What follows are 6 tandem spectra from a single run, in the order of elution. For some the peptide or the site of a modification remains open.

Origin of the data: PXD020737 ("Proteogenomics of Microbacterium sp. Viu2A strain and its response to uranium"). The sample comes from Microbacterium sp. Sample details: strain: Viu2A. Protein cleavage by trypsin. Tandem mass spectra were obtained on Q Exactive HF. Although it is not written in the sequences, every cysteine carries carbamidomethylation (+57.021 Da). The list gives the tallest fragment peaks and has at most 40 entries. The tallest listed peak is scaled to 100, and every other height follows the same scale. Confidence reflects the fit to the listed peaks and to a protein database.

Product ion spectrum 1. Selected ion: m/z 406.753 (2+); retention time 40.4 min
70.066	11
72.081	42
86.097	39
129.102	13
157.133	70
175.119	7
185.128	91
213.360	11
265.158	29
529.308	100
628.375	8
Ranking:
* ALVPTGVR (0.90)
Explained peaks:
* 70.066 = P immonium
* 72.081 = V immonium
* 86.097 = L/I immonium
* 157.133 = a2
* 175.119 = y1
* 185.128 = b2
* 265.158 = y5^2+
* 529.308 = y5
* 628.375 = y6

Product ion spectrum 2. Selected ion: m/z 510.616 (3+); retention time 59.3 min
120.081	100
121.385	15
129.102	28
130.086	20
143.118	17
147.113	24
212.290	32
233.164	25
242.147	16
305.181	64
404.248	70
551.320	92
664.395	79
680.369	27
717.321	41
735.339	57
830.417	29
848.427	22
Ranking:
* ETVAHGGTILFVGTK (0.90)
Explained peaks:
* 120.081 = F immonium
* 129.102 = y1-H2O
* 130.086 = y1-NH3
* 147.113 = y1
* 305.181 = y3
* 404.248 = y4
* 551.320 = y5
* 664.395 = y6
* 735.339 = b8-H2O
* 848.427 = b9-H2O

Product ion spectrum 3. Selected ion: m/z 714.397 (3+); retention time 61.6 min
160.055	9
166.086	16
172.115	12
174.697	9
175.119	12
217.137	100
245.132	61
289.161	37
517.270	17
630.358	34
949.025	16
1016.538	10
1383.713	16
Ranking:
* MLIAQRPTLTEEKIVENR (0.90)
Explained peaks:
* 175.119 = y1
* 217.137 = a2
* 245.132 = b2
* 289.161 = y2
* 517.270 = y4
* 630.358 = y5
* 949.025 = y16^2+
* 1016.538 = y8
* 1383.713 = b12

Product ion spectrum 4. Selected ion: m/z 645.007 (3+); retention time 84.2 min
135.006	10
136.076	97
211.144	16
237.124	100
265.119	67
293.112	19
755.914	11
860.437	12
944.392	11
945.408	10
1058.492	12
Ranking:
* TYGTPLLVLDEDEVRGR (0.60)
Explained peaks:
* 136.076 = Y immonium
* 211.144 = int PL
* 237.124 = a2
* 265.119 = b2
* 755.914 = y13^2+
* 860.437 = y7

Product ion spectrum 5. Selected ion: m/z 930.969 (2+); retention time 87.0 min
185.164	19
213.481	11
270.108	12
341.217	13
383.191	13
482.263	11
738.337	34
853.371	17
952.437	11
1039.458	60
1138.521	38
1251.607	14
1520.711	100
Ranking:
* VLQPGDIVSVDCGAQFR (0.90)
Explained peaks:
* 185.164 = a2
* 270.108 = int PGD
* 341.217 = b3
* 383.191 = int PGDI
* 482.263 = int PGDIV
* 738.337 = y6
* 853.371 = y7
* 952.437 = y8
* 1039.458 = y9
* 1138.521 = y10
* 1251.607 = y11
* 1520.711 = y14

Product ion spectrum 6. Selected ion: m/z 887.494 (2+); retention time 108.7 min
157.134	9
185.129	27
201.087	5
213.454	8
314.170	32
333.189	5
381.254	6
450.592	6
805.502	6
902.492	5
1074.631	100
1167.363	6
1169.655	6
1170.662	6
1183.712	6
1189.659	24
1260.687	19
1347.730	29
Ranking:
* LAELSADPTASFVLIAR (0.90)
Explained peaks:
* 157.134 = a2
* 185.129 = b2
* 201.087 = int AE
* 314.170 = b3
* 805.502 = y7
* 1074.631 = y10
* 1189.659 = y11
* 1260.687 = y12
* 1347.730 = y13